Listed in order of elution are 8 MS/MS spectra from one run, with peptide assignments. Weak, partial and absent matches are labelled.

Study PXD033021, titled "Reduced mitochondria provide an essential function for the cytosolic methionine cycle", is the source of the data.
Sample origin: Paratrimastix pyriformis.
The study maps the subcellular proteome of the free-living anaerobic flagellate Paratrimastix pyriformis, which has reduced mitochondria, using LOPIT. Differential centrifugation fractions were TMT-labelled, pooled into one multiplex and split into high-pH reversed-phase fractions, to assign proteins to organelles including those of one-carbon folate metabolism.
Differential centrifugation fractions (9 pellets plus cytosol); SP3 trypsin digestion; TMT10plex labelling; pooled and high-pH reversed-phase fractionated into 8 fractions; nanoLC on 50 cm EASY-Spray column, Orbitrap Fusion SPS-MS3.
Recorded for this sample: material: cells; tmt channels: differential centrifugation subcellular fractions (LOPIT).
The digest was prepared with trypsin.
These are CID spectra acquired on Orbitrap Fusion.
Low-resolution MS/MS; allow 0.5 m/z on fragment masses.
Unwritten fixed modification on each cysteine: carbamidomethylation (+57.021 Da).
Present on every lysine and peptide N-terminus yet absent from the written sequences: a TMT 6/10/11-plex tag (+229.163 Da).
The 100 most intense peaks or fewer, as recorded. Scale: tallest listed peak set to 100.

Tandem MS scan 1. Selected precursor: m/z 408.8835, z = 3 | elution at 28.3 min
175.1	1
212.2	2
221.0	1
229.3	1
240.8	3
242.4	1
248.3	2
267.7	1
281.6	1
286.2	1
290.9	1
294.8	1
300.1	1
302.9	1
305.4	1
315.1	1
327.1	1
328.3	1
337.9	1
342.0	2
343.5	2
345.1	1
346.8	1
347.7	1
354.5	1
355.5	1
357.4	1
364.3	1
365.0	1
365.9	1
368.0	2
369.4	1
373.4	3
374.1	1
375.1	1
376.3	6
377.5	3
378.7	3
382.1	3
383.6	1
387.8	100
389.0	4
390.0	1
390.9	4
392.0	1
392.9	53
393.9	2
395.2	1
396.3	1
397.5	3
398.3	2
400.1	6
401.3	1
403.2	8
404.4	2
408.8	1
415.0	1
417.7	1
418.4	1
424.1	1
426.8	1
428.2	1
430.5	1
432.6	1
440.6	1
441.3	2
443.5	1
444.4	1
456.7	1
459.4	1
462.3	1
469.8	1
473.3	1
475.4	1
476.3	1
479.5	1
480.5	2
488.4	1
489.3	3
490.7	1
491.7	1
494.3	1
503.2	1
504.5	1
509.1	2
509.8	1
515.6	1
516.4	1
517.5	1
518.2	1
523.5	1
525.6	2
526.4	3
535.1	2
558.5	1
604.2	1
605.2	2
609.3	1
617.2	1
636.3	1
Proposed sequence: no peptide assigned

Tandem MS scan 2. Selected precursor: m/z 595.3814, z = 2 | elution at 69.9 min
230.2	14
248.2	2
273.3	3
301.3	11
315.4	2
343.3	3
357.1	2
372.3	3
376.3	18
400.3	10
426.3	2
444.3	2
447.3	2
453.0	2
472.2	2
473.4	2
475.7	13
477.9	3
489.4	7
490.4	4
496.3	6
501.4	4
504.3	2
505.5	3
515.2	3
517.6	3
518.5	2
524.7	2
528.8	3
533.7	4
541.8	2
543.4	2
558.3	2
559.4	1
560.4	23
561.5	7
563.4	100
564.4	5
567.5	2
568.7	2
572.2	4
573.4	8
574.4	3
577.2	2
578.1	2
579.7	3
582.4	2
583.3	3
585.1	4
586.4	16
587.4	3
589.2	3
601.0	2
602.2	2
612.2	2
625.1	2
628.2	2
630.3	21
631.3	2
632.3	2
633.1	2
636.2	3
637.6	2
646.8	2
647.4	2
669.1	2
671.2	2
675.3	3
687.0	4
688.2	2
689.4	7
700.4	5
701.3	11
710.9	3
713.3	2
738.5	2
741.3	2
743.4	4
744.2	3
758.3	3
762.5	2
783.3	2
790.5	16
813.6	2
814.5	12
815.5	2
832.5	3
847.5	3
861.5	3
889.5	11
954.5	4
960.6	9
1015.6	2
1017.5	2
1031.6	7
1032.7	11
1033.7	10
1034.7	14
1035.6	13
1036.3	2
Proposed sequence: AVTAEIK
Match confidence: 0.70
Also possible: AVTEAIK [0.10]; something else [0.20]
Ion assignments for the leading candidate: y1 (376.3), y5 (790.5), p-H2O^2 (586.4), b6 (814.5), b1 (301.3), b5 (701.3), y6 (889.5), b2 (400.3), y4 (689.4), y2 (489.4), b3 (501.4), a1 (273.3), a2 (372.3), a3 (473.4), b6 M+1 (815.5)

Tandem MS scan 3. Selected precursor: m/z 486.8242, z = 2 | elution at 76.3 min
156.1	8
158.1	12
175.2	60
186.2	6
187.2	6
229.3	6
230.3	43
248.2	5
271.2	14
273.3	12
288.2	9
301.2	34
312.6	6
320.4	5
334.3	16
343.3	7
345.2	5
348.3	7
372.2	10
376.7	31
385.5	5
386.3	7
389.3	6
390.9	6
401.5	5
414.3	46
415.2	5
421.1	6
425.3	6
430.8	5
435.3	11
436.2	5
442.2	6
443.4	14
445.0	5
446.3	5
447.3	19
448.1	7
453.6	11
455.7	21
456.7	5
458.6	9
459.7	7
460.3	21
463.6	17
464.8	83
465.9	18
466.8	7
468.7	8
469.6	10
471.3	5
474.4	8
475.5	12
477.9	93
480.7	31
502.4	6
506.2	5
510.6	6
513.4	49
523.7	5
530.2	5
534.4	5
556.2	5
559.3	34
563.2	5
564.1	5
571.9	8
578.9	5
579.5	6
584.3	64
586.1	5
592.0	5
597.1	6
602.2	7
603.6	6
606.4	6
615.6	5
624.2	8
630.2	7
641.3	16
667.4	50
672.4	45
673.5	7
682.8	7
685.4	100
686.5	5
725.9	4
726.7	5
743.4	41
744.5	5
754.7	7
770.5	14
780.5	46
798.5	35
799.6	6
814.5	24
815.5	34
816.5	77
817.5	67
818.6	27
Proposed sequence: ALVATLR
Match confidence: 0.45
Also possible: ALVATIR [0.45]
Ion assignments for the leading candidate: b5 (685.4), p-H2O^2 (477.9), b4 (584.3), y1 (175.2), b5-H2O (667.4), b3 (513.4), b2 (414.3), b6-H2O (780.5), y6 (672.4), b6 (798.5), b1 (301.2), y5 (559.3), y4 (460.3), y2-NH3 or y5-H2O^2 (271.2), a6 (770.5), a1 (273.3), y1-NH3 (158.1), y3-NH3 (372.2), y2 (288.2), a2 (386.3), y6 M+1 (673.5), y3 (389.3), y4-H2O (442.2), b6 M+1 (799.6), b2 M+1 (415.2), b5 M+1 (686.5)

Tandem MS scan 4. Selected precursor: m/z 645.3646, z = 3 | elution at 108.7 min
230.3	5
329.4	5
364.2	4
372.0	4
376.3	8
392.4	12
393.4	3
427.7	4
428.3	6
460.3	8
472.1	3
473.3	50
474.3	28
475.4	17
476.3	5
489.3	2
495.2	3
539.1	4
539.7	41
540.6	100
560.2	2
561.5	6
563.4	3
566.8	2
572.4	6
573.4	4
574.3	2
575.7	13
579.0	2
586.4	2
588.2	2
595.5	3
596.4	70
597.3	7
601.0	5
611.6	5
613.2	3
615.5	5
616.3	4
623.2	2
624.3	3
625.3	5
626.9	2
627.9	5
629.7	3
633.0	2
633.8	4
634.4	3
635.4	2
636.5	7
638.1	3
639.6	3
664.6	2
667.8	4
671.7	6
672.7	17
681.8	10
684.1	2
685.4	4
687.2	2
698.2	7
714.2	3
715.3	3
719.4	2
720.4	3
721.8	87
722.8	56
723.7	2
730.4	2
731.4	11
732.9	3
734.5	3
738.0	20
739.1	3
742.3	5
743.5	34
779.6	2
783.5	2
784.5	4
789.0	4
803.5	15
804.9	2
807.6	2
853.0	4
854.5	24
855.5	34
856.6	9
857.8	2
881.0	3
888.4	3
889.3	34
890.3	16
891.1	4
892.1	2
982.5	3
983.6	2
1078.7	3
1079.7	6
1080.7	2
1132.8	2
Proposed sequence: DDLLGMGAEATVRK
Match confidence: 0.35
Also possible: something else [0.65]
Ion assignments: y9^2 (596.4), b5 (743.5), y12^2 (738.0), y11-H2O^2 or y11-NH3^2 (672.7), y5 (803.5), y11^2 (681.8), b2 (460.3), y1 (376.3)

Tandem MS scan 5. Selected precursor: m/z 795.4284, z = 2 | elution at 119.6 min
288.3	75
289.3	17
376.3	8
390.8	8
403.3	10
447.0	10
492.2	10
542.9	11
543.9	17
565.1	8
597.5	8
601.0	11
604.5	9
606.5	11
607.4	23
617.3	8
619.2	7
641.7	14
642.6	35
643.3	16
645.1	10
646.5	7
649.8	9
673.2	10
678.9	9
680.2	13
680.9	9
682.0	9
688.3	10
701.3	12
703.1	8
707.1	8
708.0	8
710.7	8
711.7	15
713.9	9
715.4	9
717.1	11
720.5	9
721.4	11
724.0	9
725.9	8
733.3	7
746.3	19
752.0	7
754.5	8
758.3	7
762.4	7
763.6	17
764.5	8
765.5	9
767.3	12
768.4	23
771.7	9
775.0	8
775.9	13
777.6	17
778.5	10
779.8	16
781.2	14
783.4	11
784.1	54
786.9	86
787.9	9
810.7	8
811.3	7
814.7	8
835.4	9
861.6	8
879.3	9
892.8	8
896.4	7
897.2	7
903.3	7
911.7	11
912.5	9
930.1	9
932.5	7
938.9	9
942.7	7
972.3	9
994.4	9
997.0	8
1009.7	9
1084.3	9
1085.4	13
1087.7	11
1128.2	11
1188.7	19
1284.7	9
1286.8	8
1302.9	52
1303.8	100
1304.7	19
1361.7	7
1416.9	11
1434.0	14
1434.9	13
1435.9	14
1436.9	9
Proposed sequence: GPNVNSLFEDLR
Match confidence: 0.45
Also possible: something else [0.55]
Ion assignments: y11 (1303.8), p-H2O^2 (786.9), y2 (288.3), b10 (1302.9), y11 M+1 (1304.7), y10-H2O (1188.7), b5 (711.7), b7 (911.7), y3 (403.3), y11-NH3 (1286.8), b4 (597.5), y7-H2O (861.6)

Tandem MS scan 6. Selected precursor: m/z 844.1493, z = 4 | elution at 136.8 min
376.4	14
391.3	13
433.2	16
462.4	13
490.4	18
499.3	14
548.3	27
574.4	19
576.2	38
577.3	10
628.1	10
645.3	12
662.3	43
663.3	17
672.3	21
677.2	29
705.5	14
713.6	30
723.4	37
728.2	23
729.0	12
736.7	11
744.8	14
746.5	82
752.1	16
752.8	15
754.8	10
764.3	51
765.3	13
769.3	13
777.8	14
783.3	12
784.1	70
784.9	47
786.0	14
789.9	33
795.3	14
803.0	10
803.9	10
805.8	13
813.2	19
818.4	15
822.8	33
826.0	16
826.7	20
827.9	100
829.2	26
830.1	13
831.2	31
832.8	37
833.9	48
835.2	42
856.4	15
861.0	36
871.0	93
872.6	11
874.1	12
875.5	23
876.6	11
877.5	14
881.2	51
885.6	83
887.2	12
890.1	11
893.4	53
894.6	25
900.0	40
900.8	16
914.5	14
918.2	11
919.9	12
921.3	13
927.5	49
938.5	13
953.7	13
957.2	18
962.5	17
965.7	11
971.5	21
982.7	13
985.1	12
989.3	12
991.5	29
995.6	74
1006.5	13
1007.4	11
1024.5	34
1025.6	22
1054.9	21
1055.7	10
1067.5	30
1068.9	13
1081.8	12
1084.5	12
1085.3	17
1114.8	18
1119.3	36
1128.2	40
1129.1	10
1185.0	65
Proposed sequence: no peptide assigned

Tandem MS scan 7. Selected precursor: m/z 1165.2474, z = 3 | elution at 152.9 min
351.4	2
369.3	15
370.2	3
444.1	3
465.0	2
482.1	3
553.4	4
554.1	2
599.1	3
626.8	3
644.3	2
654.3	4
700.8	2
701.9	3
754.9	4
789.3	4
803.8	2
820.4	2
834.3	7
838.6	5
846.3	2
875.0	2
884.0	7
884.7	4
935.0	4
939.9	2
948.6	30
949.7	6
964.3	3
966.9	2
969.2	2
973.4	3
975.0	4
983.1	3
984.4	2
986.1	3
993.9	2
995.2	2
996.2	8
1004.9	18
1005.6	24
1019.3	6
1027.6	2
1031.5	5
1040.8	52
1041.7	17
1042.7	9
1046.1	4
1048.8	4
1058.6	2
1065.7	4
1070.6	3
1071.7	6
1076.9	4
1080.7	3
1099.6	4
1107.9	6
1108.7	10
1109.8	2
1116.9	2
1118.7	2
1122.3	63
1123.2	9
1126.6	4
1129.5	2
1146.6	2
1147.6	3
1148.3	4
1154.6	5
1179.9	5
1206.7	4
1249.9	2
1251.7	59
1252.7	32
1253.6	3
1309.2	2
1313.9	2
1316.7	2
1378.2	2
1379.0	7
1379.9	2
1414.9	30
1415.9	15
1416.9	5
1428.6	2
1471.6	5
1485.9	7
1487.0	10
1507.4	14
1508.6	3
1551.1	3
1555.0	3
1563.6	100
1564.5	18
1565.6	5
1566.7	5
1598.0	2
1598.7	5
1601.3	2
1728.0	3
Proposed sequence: none found

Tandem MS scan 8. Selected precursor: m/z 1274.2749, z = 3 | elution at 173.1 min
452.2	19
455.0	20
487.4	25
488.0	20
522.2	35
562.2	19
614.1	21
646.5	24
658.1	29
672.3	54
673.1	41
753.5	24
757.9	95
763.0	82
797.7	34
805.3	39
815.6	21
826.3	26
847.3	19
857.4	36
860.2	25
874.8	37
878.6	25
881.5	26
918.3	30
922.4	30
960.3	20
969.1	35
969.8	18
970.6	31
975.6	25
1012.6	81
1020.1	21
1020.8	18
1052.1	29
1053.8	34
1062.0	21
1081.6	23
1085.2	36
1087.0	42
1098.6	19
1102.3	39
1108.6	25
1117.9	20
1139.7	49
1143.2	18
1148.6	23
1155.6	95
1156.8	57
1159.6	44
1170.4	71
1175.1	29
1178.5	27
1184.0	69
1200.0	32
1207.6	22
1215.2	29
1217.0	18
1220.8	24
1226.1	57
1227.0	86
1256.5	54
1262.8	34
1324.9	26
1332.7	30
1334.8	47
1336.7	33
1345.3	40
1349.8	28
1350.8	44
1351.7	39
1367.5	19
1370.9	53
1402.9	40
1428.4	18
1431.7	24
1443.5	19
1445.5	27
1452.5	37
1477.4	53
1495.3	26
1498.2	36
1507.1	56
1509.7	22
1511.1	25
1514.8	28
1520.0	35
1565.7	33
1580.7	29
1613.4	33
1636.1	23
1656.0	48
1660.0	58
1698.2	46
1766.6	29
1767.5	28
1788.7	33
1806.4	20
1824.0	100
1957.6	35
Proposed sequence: QEWPAQWPNFISEIVDSSQSNETLCENNLR
Match confidence: 0.90
Also possible: none
PTMs: only the fixed ones | Molecular formula: C163[13C]4H251N44[15N]O56S | Mass error: +0.7 ppm | Bond coverage: 8 of 29 | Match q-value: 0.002 | Order taken from the database: Q1-Q6, W7-V15, Q19-N21, E22-T23, C25-L29
Ion assignments: b29^2 (1824.0), y12 (1477.4), y6 (805.3), b23^2 (1452.5), b16^2 (1085.2), b6 (969.1), y7 (918.3), y15 (1766.6), y15 M+1 (1767.5), y14^2 (826.3), y9 (1148.6)